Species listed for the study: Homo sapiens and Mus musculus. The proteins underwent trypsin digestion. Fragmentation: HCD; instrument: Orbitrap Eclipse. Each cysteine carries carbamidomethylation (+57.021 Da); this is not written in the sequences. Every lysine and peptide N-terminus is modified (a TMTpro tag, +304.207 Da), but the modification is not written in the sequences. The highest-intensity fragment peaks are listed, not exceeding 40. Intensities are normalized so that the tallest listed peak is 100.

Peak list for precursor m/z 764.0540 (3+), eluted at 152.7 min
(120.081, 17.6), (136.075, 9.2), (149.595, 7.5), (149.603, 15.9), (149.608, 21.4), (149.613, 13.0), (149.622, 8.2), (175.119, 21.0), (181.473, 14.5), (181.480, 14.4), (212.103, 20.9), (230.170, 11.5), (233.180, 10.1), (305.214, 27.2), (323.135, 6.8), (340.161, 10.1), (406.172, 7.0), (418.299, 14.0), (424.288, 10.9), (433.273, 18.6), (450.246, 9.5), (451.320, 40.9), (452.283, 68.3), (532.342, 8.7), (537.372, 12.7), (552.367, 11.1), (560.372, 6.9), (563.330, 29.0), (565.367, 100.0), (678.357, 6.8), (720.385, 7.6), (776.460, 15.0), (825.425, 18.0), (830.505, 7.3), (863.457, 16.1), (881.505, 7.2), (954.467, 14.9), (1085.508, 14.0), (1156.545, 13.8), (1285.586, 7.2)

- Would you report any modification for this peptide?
  Negative.

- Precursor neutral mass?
  2289.140 Da = 3 × (m/z − 1.00728).

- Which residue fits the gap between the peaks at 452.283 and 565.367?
  gap=113.084; residue=leucine or isoleucine (L/I); residue mass=113.084

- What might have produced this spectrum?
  {"FIPNQTEAMEFDIFQR": "99%"}

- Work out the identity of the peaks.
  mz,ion
175.12,y1
450.25,y3
563.33,y4
678.36,y5
825.43,y6
954.47,y7
1085.51,y8
1156.55,y9
1285.59,y10
452.28,b1
565.37,b2
776.46,b4
424.29,a1
537.37,a2
212.10,PN internal
340.16,PNQ internal
120.08,Imm-F
305.21,whole tag

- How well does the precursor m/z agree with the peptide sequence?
  Theory gives m/z 764.0548; the error is then -1.0 ppm.

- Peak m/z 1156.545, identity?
  The ion y9 gives the peak at m/z 1156.545; it corresponds to the last 9 residues (AMEFDIFQR), charge 1+.

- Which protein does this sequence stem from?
  Band 4.1-like protein 4B (EPB41L4B, Q9H329, Homo sapiens), residues 231 to 246 (not unique: other genes encoding it, 1).

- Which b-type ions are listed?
  b1, b2 and b4.